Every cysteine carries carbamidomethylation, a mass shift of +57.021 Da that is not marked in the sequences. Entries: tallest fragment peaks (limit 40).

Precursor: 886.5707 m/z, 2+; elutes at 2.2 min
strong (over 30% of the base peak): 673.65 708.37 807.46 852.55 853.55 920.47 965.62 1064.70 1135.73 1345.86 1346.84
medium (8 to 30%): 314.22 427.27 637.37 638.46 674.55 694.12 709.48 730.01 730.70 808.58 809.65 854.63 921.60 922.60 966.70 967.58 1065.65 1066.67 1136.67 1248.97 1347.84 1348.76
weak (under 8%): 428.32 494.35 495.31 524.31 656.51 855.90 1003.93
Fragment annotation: 656.51 (y6), 852.55 (y8), 965.62 (y9), 1064.70 (y10), 1135.73 (y11), 1248.97 (y12), 1345.86 (y13), 673.65 (y13^2), 730.01 (y14^2), 314.22 (b3), 427.27 (b4), 524.31 (b5), 637.37 (b6), 708.37 (b7), 807.46 (b8), 920.47 (b9), 428.32 (b4 M+1), 709.48 (b7 M+1), 808.58 (b8 M+1), 853.55 (y8 M+1), 921.60 (b9 M+1), 966.70 (y9 M+1), 1065.65 (y10 M+1), 1136.67 (y11 M+1), 1346.84 (y13 M+1)
Matches:
* ALQ(deam)LPIAVLPVAALLLR, 0.95
Mods: deamidation on Q3; Elemental formula: C85H150N20O20; Monoisotopic mass: 1771.1335 Da; Intensity explained: 85%; Observed mass: 1771.127 Da; Order taken from the database: A1-Q3, P10-V11, A12-R17

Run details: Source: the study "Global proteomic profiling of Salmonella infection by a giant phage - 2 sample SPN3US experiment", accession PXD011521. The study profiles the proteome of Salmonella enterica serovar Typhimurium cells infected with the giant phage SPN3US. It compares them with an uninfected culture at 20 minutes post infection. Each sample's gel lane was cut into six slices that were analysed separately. enzyme=trypsin. These spectra were measured on LTQ Orbitrap Velos. Expect fragment mass errors of up to 0.5 m/z.